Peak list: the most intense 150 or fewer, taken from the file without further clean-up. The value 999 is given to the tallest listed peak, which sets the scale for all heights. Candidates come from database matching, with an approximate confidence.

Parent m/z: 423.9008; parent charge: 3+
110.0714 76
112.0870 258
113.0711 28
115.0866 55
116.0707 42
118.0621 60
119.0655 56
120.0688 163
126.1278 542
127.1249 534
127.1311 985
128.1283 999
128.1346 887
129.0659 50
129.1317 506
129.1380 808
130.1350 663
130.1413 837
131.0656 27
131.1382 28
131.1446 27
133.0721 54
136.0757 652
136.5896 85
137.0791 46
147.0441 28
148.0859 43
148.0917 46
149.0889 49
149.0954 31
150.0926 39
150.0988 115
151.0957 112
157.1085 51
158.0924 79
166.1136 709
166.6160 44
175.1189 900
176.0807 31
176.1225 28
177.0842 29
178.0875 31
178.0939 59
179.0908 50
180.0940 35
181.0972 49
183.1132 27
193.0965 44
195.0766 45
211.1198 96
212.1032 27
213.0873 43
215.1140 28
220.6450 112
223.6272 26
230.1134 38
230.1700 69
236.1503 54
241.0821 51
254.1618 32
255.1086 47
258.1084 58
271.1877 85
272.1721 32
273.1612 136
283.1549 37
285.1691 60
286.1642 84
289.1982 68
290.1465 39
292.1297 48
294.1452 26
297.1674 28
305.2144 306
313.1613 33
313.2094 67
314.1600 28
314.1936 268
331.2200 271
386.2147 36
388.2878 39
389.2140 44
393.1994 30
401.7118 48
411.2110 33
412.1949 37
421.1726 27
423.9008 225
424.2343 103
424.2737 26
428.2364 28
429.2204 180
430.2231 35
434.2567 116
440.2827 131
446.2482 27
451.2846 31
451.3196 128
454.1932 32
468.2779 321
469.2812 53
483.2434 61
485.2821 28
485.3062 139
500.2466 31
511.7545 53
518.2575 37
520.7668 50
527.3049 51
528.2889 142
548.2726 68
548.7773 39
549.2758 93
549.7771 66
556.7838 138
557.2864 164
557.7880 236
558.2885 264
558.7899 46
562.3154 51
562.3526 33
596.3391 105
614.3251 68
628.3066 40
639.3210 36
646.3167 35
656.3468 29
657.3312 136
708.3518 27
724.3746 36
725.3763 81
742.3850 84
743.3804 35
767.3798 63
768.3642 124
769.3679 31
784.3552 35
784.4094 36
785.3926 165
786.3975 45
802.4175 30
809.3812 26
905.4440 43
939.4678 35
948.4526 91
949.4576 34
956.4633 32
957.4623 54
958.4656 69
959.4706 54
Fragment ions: 175.1189: y1+, 331.2200: y2+, 166.1136: y2++, 446.2482: y3+, 223.6272: y3++, 273.1612: y4++, 802.4175: y6+, 401.7118: y6++, 468.2779: b1+, 596.3391: b2+, 725.3763: b3+, 939.4678: b5+, 157.1085: y1-H2O+, 158.0924: y1-NH3+, 313.2094: y2-H2O+, 314.1936: y2-NH3+, 428.2364: y3-H2O+, 429.2204: y3-NH3+, 215.1140: y3-NH3++, 527.3049: y4-H2O+, 528.2889: y4-NH3+, 656.3468: y5-H2O+, 657.3312: y5-NH3+, 784.4094: y6-H2O+, 785.3926: y6-NH3+, 393.1994: y6-NH3++, 708.3518: b3-NH3+, 440.2827: a1+, 423.9008: p+++, 230.1134: internal QE-CO, 258.1084: internal QE, 500.2466: internal EVDR, 112.0870: imm. R-NH3, 136.0757: imm. Y, 305.2144: tag ion, 126.1278: tag reporter, 127.1249: tag reporter, 127.1311: tag reporter, 128.1283: tag reporter, 128.1346: tag reporter, 129.1317: tag reporter, 129.1380: tag reporter, 130.1350: tag reporter, 130.1413: tag reporter, 131.1382: tag reporter, 131.1446: tag reporter, 137.0791: imm. Y isotope, 166.6160: y2++ isotope, 176.1225: y1+ isotope, 424.2343: p+++ isotope, 430.2231: y3-NH3+ isotope, 469.2812: b1+ isotope, 786.3975: y6-NH3+ isotope
Rank 1: (+304.21)-YQEVDRR
Certainty: 0.99
Runners-up: -
PTMs: a TMTpro tag on the N-terminus
Formula: C48[13C]7H89N15[15N]2O17
Theoretical neutral mass: 1268.6798 Da
Precursor error: +0.6 ppm
Bonds covered: 6 of 6
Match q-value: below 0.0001
Protein: YTH domain-containing protein 1 (YTHDC1, Q96MU7)
Organism: Homo sapiens
Residues the ladder does not order: none

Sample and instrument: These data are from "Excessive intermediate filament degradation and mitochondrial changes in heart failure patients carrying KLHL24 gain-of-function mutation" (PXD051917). The sample comes from Homo sapiens. Digestion enzyme: trypsin. These are HCD spectra acquired on Orbitrap Exploris 480.